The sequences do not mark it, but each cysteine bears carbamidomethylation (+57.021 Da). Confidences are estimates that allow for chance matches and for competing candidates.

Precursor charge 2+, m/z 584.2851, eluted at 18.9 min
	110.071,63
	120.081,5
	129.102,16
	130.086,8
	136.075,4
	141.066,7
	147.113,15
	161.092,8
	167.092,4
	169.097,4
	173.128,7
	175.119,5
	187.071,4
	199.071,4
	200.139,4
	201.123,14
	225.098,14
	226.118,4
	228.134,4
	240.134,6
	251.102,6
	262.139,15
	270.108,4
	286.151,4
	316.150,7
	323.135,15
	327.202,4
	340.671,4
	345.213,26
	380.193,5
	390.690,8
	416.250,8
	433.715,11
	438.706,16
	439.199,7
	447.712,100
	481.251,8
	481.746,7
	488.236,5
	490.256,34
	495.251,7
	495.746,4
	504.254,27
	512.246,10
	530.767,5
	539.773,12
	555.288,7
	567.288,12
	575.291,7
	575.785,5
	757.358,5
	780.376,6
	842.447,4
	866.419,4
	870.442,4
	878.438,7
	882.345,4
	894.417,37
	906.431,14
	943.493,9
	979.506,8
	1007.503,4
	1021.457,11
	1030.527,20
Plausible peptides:
1) REPEAPPEDK (prob. 0.99)
Modifications: none
Formula: C49H78N14O19
Error: -1.0 ppm
Share of listed intensity explained: 16%
Bonds covered: 5 of 9
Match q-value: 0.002
From protein: Phosphatidate cytidylyltransferase 2 (CDS2, A0JNC1)
Position in protein: 10-19
Taxon: Bos taurus
Peptide ends: one end was not made by the enzyme
Residues whose order the peaks leave open: R1-E2, P3-E4, A5-P6, P7-E8
Ions assigned: y1-H2O 129.102, y1-NH3 130.086, y1 147.113, y2 262.139, b2 286.151, b6 2+ 340.671, b7-H2O 2+ 380.193, y4 488.236, b4 512.246, a8 878.438, b8 906.431, b9 1021.457

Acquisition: Sample organism: Bos taurus. The sample: material: rod outer segment membranes. Protein digestion was performed with trypsin. Which instrument and fragmentation? Orbitrap Exploris 480 and HCD.